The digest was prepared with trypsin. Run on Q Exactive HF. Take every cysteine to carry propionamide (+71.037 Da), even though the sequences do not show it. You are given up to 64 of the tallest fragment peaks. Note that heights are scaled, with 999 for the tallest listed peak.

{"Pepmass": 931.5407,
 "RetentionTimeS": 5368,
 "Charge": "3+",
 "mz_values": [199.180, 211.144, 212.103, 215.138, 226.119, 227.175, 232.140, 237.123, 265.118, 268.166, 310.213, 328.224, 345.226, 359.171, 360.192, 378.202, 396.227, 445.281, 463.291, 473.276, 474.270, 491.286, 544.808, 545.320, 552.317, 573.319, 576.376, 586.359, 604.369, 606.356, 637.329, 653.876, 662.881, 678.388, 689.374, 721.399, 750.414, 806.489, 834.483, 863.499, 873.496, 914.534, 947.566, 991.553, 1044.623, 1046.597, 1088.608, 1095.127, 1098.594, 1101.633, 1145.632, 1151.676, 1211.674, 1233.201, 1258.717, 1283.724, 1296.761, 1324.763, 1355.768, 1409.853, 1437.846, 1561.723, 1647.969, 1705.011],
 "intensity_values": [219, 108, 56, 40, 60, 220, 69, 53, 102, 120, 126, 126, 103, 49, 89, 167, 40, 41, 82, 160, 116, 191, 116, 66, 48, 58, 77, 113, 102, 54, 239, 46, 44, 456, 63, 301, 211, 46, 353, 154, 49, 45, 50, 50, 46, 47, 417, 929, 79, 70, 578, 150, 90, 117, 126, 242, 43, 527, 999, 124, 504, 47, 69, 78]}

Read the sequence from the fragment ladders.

The precursor at m/z 931.5407 with charge 3+ has a neutral mass of 2791.600 Da.

y series, read from the C-terminus, beginning at water plus a proton (19.018):
y2 232.140: +213.122 = a gap (could be G + R, or N + V, in either order)
y3 345.226: +113.086 = L/I
y4 474.270: +129.044 = E
y5 637.329: +163.059 = Y
y6 750.414: +113.085 = L/I
y7 863.499: +113.085 = L/I
y8 991.553: +128.054 = Q
y9 1088.608: +97.055 = P
y10 1145.632: +57.024 = G
y11 1258.717: +113.085 = L/I
y12 1355.768: +97.051 = P
From the final y ion to the full peptide (MH+): 1436.84 = an open gap

Series: b; read from: N-terminus; start: a proton (1.007):
b2 227.175: +226.168 = a gap consistent with L/I + L/I
b3 328.224: +101.049 = T
b4 491.286: +163.062 = Y
b5 604.369: +113.083 = L/I
b? 1324.763: +720.394 = an open gap
b? 1437.846: +113.083 = L/I
b? 1647.969: +210.123 = a gap (could be L/I + P, in either order)

These steps get as far as <gap 226.168>TYL<gap 720.394>LPLGPQLLYEL<gap 213.122>, leaving the gaps open. L stands for leucine or isoleucine, which have the same mass.

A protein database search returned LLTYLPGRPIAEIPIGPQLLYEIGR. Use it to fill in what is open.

The gap of 226.168 is LL, calculated 226.168.
The gap of 720.394 is PGRPIAE, calculated 720.392.
The gap of 213.122 is GR, calculated 213.123.
The whole peptide comes to 2791.600 Da, against 2791.600 measured.

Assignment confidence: 99%
Identified fragments:
ion	m/z
a2	199.18
internal LP	211.14
internal LT	215.14
internal PQ	226.12
b2	227.18
y2	232.14
internal TY-CO	237.12
internal TY	265.12
internal LPG	268.17
b3-H2O	310.21
b3	328.22
y3	345.23
internal LTY-H2O	360.19
internal LTY	378.20
internal IGPQ	396.23
a4	463.29
b4-H2O	473.28
y4	474.27
b4	491.29
y9^2	544.81
y10^2	573.32
a5	576.38
b5-H2O	586.36
b5	604.37
y5	637.33
b12-H2O^2	653.88
b12^2	662.88
y12^2	678.39
y6	750.41
y7	863.50
y8	991.55
y19^2	1046.60
y9	1088.61
y20^2	1095.13
y10	1145.63
y21^2	1151.68
y22^2	1233.20
y11	1258.72
y23^2	1283.72
a12	1296.76
b12	1324.76
y12	1355.77
a13	1409.85
b13	1437.85
b15	1647.97
b16	1705.01